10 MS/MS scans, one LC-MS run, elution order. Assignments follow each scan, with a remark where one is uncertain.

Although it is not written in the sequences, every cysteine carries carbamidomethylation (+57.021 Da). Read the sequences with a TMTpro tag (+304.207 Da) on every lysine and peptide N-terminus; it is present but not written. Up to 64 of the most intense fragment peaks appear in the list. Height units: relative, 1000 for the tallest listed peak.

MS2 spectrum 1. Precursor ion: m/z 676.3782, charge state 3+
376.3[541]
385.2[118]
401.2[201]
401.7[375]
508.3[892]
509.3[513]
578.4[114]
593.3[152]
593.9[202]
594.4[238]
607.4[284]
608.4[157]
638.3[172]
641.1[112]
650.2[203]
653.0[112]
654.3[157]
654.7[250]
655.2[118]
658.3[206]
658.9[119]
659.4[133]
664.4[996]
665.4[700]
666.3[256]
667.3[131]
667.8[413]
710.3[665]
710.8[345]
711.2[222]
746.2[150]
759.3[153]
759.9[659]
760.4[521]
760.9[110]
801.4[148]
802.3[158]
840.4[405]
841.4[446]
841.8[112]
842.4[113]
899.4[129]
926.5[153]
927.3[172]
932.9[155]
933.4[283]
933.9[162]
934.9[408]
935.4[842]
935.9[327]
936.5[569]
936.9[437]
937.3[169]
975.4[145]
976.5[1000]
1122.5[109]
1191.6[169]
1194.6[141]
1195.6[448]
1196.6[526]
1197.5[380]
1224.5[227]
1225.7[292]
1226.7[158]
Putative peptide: TATVYPSAEHGVGK isolated at M+2 [0.90]
Fragment ions:
401.2  y5++
508.3  y2
578.4  b3
593.3  y9++
607.4  y3
664.4  y4
710.3  b11++
759.9  b12++
801.4  y5
840.4  b5
1224.5  b9

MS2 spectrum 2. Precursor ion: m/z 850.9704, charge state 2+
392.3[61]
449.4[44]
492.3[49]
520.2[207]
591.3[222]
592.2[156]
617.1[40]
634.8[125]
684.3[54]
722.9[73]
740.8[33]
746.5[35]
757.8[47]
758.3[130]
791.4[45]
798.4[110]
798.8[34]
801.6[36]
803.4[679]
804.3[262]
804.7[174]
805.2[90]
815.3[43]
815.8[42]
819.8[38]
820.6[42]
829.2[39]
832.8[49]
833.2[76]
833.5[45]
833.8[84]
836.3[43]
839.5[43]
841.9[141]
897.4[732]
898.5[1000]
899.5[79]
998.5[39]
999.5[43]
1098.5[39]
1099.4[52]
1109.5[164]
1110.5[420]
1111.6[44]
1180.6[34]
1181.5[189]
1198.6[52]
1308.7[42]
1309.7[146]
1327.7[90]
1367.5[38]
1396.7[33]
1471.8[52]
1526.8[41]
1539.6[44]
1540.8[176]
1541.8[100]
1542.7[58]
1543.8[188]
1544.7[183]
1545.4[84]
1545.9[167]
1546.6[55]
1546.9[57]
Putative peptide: SGAAPDPVVVEQAR isolated at M+1 [0.95]
Fragment ions:
392.3  b1
492.3  a3
520.2  b3
591.3  b4
684.3  y6-NH3
803.4  b6
804.3  b6 iso1
897.4  y8
999.5  b8
1098.5  b9
1109.5  y10
1180.6  y11

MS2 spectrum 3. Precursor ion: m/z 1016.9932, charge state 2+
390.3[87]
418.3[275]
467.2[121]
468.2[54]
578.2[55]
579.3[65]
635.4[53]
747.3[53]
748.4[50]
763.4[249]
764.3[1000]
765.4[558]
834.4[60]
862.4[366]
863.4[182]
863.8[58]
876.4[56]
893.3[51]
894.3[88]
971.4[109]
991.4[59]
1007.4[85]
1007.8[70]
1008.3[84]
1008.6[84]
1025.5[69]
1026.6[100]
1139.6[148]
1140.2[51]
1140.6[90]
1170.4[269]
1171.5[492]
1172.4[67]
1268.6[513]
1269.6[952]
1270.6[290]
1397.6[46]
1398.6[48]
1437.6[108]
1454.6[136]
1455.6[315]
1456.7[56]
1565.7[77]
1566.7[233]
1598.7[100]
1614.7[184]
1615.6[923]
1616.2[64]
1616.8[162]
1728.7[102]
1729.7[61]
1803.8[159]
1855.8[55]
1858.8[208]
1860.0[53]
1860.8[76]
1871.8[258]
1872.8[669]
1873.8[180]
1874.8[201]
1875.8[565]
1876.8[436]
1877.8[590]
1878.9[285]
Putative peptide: ICGQVYNEPAEYER isolated at M+1 [0.60]; else ICGQVYN[Deamidated]EPAEYER [0.35]
Fragment ions (first sequence):
390.3  a1
418.3  b1
467.2  y3
579.3  y4-NH3
635.4  b3
747.3  y6-NH3
763.4  b4
764.3  y6
765.4  y6 iso1
834.4  a5
862.4  b5
863.4  b5 iso1
876.4  y7-NH3
893.3  y7
1007.4  y8
1025.5  b6
1139.6  b7
1170.4  y9
1268.6  b8
1269.6  y10
1270.6  y10 iso1
1397.6  y11
1398.6  y11 iso1
1437.6  y12-NH3
1454.6  y12
1565.7  b11
1614.7  y13
1728.7  b12
1729.7  b12 iso1

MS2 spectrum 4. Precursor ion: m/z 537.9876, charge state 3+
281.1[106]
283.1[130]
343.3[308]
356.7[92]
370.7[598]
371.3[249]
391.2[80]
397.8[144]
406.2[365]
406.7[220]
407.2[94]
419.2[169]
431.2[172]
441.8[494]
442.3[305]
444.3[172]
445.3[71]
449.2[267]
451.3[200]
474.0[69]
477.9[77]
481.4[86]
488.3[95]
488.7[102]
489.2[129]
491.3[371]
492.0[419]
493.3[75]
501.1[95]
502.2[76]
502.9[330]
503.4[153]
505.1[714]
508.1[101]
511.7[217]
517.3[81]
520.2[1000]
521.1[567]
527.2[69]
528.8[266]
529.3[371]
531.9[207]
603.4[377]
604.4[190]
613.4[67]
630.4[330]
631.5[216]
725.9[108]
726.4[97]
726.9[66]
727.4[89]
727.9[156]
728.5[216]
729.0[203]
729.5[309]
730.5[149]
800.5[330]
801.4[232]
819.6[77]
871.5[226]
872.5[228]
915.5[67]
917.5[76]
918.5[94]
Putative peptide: NLAHAAVWGLVR isolated at M+1 [0.99]
Fragment ions:
370.7  b4++
406.2  b5++
441.8  b6++
444.3  y4
445.3  y4 iso1
491.3  b7++
505.1  y9++
603.4  b3
604.4  b3 iso1
630.4  y5
729.5  y6
730.5  y6 iso1
800.5  y7
871.5  y8

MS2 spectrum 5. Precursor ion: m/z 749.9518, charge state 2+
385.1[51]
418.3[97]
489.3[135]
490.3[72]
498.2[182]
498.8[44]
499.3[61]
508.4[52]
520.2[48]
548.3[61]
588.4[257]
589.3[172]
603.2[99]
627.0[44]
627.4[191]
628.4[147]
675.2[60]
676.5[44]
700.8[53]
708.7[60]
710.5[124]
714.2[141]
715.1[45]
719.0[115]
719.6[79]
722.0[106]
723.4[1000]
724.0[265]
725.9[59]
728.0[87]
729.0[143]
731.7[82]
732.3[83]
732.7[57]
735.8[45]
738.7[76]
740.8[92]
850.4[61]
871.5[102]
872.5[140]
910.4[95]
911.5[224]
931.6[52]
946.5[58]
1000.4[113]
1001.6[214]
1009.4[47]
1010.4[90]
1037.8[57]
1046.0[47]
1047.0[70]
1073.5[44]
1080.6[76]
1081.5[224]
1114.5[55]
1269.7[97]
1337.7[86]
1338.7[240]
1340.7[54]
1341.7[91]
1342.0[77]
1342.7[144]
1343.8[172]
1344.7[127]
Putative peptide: LAVPADEIPLR isolated at M+1 [0.99]
Fragment ions:
385.1  y3
418.3  b1
489.3  b2
498.2  y4
588.4  b3
627.4  y5
871.5  b6
910.4  y8
1000.4  b7
1009.4  y9
1080.6  y10

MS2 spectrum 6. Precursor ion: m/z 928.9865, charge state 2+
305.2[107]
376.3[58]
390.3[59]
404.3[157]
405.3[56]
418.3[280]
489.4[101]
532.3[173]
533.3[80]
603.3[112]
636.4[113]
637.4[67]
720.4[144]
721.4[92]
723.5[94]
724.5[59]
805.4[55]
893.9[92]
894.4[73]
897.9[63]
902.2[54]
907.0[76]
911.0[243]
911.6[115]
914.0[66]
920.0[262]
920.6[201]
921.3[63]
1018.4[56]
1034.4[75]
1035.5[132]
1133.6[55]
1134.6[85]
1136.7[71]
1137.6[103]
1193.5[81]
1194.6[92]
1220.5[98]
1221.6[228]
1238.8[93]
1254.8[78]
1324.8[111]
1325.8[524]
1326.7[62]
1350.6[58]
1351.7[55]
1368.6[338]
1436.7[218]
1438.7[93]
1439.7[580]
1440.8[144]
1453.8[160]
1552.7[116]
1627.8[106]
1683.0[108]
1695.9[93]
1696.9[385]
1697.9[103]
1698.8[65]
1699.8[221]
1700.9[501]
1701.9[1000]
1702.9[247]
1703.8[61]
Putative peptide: LAFSVN[Deamidated]AETWNGSR [0.55]; else LAFSVNAETWN[Deamidated]GSR [0.30]
Fragment ions (first sequence):
390.3  a1
418.3  b1
489.4  b2
636.4  b3
720.4  y6
723.5  b4
805.4  b5-NH3
920.0  prec-H2O++
1018.4  y9-NH3
1035.5  y9
1134.6  y10
1137.6  b8
1221.6  y11 or b9-NH3
1238.8  b9
1350.6  y12-H2O
1368.6  y12
1439.7  y13
1440.8  y13 iso1

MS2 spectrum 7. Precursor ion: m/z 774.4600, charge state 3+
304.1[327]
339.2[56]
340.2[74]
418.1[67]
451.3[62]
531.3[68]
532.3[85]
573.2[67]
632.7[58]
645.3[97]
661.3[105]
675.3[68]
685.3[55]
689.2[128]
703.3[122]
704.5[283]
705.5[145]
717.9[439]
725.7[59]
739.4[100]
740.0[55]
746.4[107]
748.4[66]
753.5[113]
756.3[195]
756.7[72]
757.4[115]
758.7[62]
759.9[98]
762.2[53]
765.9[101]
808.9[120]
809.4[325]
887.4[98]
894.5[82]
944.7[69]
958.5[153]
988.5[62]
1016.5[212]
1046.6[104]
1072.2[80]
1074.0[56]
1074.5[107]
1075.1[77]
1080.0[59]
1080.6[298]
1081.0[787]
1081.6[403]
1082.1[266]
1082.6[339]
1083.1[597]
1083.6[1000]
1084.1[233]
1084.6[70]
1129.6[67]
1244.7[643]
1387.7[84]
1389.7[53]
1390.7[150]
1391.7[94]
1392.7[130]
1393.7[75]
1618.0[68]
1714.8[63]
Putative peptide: no reliable match

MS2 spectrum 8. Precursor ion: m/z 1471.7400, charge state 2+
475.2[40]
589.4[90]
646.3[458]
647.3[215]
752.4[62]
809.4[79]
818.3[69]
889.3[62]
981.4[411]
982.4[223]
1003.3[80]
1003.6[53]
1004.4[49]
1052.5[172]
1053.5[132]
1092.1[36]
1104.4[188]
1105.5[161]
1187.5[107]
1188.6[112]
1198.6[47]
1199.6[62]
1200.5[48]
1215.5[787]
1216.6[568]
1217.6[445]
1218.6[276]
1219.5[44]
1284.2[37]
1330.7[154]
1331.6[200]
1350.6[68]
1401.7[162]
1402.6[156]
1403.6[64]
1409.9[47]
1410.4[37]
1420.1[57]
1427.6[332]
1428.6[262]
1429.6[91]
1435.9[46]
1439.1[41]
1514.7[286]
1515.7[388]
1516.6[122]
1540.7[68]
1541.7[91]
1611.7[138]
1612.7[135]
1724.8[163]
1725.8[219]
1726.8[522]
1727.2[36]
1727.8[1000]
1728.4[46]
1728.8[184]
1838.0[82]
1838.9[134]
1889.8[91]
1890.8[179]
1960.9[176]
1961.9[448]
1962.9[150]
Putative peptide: VANYGGDAYPDLAILTNAGDGVWER isolated at M+1 [0.99]
Fragment ions:
475.2  b2
589.4  b3 or y4
646.3  y5
647.3  y5 iso1
752.4  b4
809.4  b5
818.3  y7
889.3  y8
981.4  b7
982.4  b7 iso1
1003.3  y9
1052.5  b8
1053.5  b8 iso1
1104.4  y10
1105.5  y10 iso1
1187.5  a9
1198.6  b9-NH3
1199.6  y11-H2O
1215.5  b9
1216.6  b9 iso1
1330.7  y12
1401.7  y13
1402.6  y13 iso1
1427.6  b11
1428.6  b11 iso1
1514.7  y14
1540.7  b12
1611.7  b13
1612.7  b13 iso1
1724.8  b14
1726.8  y16
1838.0  b15
1889.8  y17
1960.9  y18

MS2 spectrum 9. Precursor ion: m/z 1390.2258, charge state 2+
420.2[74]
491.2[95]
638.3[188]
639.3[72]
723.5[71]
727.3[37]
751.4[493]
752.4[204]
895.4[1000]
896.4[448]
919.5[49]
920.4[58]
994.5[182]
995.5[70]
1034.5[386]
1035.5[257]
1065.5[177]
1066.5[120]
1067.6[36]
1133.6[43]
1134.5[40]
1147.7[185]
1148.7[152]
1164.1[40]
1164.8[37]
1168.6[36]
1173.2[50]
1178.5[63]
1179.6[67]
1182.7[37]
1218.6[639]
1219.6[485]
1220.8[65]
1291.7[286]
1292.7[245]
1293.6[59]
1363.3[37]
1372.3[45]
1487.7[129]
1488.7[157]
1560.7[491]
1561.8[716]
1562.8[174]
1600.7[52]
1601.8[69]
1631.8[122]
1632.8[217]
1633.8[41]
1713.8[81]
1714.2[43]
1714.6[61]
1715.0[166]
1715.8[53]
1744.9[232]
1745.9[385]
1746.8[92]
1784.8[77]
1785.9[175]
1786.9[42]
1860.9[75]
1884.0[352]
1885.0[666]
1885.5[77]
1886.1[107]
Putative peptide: DAFLPADLAPGDLIAVPATGAYCR isolated at M+1 [0.99]
Fragment ions:
420.2  b1
491.2  b2
638.3  b3
639.3  b3 iso1
723.5  a4
727.3  y6
751.4  b4
752.4  b4 iso1
895.4  y8
896.4  y8 iso1
919.5  b6
994.5  y9
995.5  y9 iso1
1034.5  b7
1035.5  b7 iso1
1065.5  y10
1066.5  y10 iso1
1147.7  b8
1148.7  b8 iso1
1178.5  y11
1218.6  b9
1219.6  b9 iso1
1291.7  y12
1292.7  y12 iso1
1487.7  b12
1560.7  y15
1600.7  b13
1631.8  y16
1713.8  b14
1744.9  y17
1784.8  b15
1884.0  b16

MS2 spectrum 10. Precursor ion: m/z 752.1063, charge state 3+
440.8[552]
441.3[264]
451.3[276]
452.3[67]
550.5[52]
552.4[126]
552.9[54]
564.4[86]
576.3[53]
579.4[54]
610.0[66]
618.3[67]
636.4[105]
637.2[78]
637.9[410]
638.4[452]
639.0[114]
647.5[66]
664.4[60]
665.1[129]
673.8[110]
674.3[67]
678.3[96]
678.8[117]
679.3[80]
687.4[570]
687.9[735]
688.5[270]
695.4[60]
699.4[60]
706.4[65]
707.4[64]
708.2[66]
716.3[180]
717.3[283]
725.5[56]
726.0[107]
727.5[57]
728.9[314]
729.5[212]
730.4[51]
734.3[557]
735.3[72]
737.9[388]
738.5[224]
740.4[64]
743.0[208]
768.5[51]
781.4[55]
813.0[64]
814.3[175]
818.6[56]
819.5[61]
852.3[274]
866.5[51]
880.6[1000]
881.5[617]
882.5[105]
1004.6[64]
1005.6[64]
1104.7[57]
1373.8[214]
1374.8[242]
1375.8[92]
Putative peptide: TWLLWVNGVPFGQK isolated at M+1 [0.90]; else TWLLWVN[Deamidated]GVPFGQK [0.05]
Fragment ions (first sequence):
440.8  y5++
451.3  y1
452.3  y1 iso1
552.4  b6++
564.4  a2
579.4  y2
618.3  y3-H2O
636.4  y3
637.9  b8++
678.3  b9-H2O++
687.9  b9++
818.6  b4
880.6  y5
881.5  y5 iso1
1004.6  b5
1373.8  b9

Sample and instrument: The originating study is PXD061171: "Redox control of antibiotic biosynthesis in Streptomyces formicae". Sample source (organism): Streptomyces formicae. Biomass from SFM agar (5 days, cellophane) lysed in SDS, chloroform/methanol precipitation, trypsin digestion in SDC, TMT16plex labelling, pooled, high-pH reversed-phase fractionation, LC-MS/MS on Orbitrap Eclipse. Experimental condition: material: whole-cell biomass; medium: SFM agar; time: 5 days growth. Digestion: trypsin. Run on Orbitrap Eclipse, fragmented with CID. Fragments were measured at unit resolution, so match them within 0.5 m/z.